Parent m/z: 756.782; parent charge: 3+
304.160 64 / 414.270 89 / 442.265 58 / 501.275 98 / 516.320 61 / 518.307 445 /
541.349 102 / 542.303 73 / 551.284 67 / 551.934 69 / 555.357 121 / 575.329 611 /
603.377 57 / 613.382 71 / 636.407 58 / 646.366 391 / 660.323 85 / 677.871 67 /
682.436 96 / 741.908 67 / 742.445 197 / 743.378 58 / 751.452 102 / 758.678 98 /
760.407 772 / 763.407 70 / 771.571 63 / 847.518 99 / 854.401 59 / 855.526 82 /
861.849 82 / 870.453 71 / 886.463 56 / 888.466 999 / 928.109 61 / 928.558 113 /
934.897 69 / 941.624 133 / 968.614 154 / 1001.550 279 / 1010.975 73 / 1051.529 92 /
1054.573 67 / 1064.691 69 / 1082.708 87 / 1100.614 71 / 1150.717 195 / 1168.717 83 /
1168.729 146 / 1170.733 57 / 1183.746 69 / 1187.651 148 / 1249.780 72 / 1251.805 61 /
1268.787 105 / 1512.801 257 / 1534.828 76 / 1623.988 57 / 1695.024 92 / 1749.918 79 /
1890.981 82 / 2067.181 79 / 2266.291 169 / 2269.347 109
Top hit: SKVVSLQLLLSVLQNAGPVFR [99%]
Elemental formula: C104H178N28O28 | Share of listed intensity explained: 60% | Backbone bonds with an ion: 12 of 20 | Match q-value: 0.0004 | Protein: Brefeldin A-inhibited guanine nucleotide-exchange protein 2 (Arfgef2, A2A5R2) | Location: 410-430 | Organism: Mus musculus | Stretches of unproven order: S1-V4, S5-Q7, P18-R21
Identified fragments: 414.270 [b(4)], 442.265 [int SLQL], 501.275 [y(9)²⁺], 518.307 [y(4)], 541.349 [b(10)²⁺], 542.303 [y(10)-NH3²⁺], 575.329 [y(5)], 646.366 [y(6)], 682.436 [b(13)-NH3²⁺], 742.445 [b(7)], 743.378 [y(7)-NH3], 760.407 [y(7)], 847.518 [b(16)²⁺], 855.526 [b(8)], 888.466 [y(8)], 968.614 [b(9)], 1001.550 [y(9)], 1100.614 [y(10)], 1150.717 [b(11)-H2O], 1168.729 [b(11)], 1187.651 [y(11)], 1249.780 [b(12)-H2O]

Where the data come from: organism=Mus musculus. Digest: trypsin. The peptides were measured on timsTOF Pro. Fragment m/z values are singly charged equivalents where a charge could be assigned, and as recorded otherwise.